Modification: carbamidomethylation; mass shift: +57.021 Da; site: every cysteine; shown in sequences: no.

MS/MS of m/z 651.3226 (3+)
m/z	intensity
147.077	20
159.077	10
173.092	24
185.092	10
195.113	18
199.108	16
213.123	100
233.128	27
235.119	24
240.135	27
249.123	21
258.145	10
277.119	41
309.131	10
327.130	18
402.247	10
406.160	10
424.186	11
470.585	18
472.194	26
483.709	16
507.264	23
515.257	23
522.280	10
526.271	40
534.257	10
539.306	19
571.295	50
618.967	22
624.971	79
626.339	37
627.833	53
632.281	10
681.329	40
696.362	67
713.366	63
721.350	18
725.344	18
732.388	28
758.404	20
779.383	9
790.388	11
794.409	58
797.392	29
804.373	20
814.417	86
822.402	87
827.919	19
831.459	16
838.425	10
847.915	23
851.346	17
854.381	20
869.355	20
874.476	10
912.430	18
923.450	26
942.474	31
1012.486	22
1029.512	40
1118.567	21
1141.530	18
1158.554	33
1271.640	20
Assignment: KEFEFIESQTSSHRIN
Confidence: 0.99
Modified residues: none
Monoisotopic mass: 1950.9436 Da
Cleavages seen: 12 of 15
Protein match: C-type lectin domain family 7 member A (Clec7a, Q6QLQ4)
Position in protein: 161-176
Organism: Mus musculus
Neutral mass: 1950.946 Da
Order not fixed by the main ion series: F3-E4, R14-N16
Marked peaks:
240.14,b2-H2O
258.15,b2
402.25,y3
406.16,EFE internal
424.19,FEF internal
515.26,y9++
522.28,y4-NH3
534.26,b4
539.31,y4
626.34,y5
681.33,b5
713.37,y6
794.41,b6
797.39,y7-NH3
814.42,y7
847.92,y14++
912.43,y15++
923.45,b7
942.47,y8
1012.49,y9-NH3
1029.51,y9
1141.53,y10-NH3
1158.55,y10
1271.64,y11

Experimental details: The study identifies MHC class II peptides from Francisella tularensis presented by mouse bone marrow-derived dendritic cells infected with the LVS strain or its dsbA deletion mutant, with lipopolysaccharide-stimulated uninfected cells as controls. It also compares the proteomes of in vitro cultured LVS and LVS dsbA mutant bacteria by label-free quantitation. The peptides were measured without protease digestion. These spectra were measured on Q Exactive.